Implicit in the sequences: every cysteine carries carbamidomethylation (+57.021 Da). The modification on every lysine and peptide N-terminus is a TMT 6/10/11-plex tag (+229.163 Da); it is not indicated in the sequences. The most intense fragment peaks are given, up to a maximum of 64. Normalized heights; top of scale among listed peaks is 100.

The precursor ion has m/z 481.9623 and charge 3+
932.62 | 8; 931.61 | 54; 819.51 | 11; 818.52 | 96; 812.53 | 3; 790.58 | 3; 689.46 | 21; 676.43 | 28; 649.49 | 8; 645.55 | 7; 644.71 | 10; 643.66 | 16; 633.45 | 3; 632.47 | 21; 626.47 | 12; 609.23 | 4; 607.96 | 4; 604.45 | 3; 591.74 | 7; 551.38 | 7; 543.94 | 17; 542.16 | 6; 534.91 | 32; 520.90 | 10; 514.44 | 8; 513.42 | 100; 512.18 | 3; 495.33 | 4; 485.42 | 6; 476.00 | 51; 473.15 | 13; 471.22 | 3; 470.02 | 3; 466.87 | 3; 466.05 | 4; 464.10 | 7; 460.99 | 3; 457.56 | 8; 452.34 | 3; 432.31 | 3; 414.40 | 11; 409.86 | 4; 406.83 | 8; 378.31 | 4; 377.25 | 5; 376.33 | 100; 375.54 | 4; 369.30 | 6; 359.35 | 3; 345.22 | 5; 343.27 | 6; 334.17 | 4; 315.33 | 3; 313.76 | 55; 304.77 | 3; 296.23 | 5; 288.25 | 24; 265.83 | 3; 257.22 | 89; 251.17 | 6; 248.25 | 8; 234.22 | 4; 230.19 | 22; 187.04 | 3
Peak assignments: 376.33 = y1 +K | 513.42 = y2 +H | 257.22 = y2++ | 626.47 = y3 +L | 313.76 = y3++ | 812.53 = y5 +GQ[+0.9840] | 406.83 = y5++ | 551.38 = y8++ +AAF | 343.27 = b1 +L | 414.40 = b2 +A | 485.42 = b3 +A | 632.47 = b4 +F | 689.46 = b5 +G | 818.52 = b6 +Q[+0.9840] | 409.86 = b6++ | 931.61 = b7 +L | 534.91 = b8++ +H | 359.35 = y1-NH3 | 457.56 = b7-H2O++ | 315.33 = a1 | 476.00 = parent-H2O+++ | 377.25 = y1 iso1 | 514.44 = y2 iso1 | 633.45 = b4 iso1 | 819.51 = b6 iso1 | 932.62 = b7 iso1
First choice: LAAFGQ[+0.9840]LHK
Confidence: high, 99%
Modified residues: deamidation on Q6; Formula: C62[13C]8H112N14[15N]2O16; Monoisotopic mass: 1442.8651 Da; Intensity explained: 73%; Cleavages seen: 8 of 8; Organism: Homo sapiens; Neutral mass: 1442.865 Da

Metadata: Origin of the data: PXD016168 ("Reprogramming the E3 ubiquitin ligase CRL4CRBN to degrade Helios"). Organism: Homo sapiens. Recorded for this sample: run type: fraction series; strain: Jurkat; material: cells; health: T-cell acute lymphoblastic leukemia cell line; time: 4 hours; tmt channels: vehicle (DMSO) x3, ALV1 1 µM, ALV2 1 µM; fraction: 16. Proteins were digested with trypsin. Fragmentation was carried out by CID, with Orbitrap Fusion Lumos as the instrument. The fragment scans are low resolution (about ±0.5 m/z).